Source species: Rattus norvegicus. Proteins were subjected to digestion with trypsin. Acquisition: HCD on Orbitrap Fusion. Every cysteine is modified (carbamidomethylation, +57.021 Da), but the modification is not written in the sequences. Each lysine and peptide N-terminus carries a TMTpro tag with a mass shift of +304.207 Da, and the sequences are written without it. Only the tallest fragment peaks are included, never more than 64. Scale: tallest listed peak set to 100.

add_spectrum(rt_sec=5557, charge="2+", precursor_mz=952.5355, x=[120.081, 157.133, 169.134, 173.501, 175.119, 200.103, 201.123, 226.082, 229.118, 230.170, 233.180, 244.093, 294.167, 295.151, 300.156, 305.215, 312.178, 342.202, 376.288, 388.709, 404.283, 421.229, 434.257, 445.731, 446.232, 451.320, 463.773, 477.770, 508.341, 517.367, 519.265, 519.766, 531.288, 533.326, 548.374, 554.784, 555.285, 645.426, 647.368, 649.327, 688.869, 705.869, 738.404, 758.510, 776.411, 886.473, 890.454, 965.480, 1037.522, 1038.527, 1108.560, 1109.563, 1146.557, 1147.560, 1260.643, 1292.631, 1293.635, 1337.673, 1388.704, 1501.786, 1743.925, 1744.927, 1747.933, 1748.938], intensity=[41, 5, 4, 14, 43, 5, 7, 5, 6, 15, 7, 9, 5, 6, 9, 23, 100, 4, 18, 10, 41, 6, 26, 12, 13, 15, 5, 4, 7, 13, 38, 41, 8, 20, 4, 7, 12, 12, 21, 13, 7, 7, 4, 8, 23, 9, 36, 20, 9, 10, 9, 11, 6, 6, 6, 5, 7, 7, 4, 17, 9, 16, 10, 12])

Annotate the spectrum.
175.119 [y1]; 531.288 [y5]; 886.473 [y8]; 1146.557 [y10]; 404.283 [b1]; 517.367 [b2]; 645.426 [b3]; 758.510 [b4]; 376.288 [a1]; 305.215 [cleaved tag]; 1147.560 [y10 iso1]

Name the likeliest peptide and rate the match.
VLQLMENQIGAVER, firm, 99%
Probably co-isolated: EVNENFAIDLIAQQPVNEVDHR, charge 3, m/z 952.16; its peaks: 312.178 [y2]; 533.326 [b2]; 647.368 [b3]; 776.411 [b4]; 890.454 [b5]; 965.480 [y8]; 1037.522 [b6]; 1108.560 [b7]; 1292.631 [y11]